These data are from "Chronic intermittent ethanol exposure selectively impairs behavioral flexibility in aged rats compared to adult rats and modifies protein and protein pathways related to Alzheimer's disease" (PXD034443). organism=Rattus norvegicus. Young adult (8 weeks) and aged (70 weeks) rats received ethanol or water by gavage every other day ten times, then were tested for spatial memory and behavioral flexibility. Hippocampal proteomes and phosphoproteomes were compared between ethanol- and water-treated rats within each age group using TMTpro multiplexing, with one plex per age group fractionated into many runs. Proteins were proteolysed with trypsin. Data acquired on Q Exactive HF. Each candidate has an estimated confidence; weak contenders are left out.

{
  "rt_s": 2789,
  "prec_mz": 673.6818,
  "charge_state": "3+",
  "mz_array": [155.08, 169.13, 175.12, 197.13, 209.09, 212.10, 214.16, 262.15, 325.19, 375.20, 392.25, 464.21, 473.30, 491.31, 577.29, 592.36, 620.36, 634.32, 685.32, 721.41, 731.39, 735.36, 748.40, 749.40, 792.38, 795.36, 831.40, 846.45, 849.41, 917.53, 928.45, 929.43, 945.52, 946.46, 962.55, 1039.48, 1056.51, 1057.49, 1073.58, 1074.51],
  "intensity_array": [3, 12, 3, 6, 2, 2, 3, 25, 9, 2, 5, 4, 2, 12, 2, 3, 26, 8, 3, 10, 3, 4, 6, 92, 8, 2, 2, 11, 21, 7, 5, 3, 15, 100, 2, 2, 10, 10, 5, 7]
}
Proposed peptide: (tmtpro)-SVEEPVQPGGTGLSDSR (very strong)
Modifications: a TMTpro tag on the N-terminus | Formula: C78[13C]7H140N22[15N]2O32 | Precursor mass error: -0.3 ppm | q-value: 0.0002 | Order not shown by the fragments: S14-D15
Peaks accounted for:
ion	m/z
int PG	155.08
int PV-CO	169.13
y1	175.12
int PV	197.13
int PGG	212.10
y2	262.15
int PVQ	325.19
b1	392.25
y4	464.21
b2-H2O	473.30
b2	491.31
y5	577.29
a3	592.36
b3	620.36
y6	634.32
a4	721.41
b4-H2O	731.39
y7	735.36
b4	749.40
y8	792.38
y9-H2O	831.40
b5	846.45
y9	849.41
a6	917.53
y10-H2O	928.45
y10-NH3	929.43
b6	945.52
y10	946.46
y11-H2O	1056.51
y11-NH3	1057.49
b7	1073.58
y11	1074.51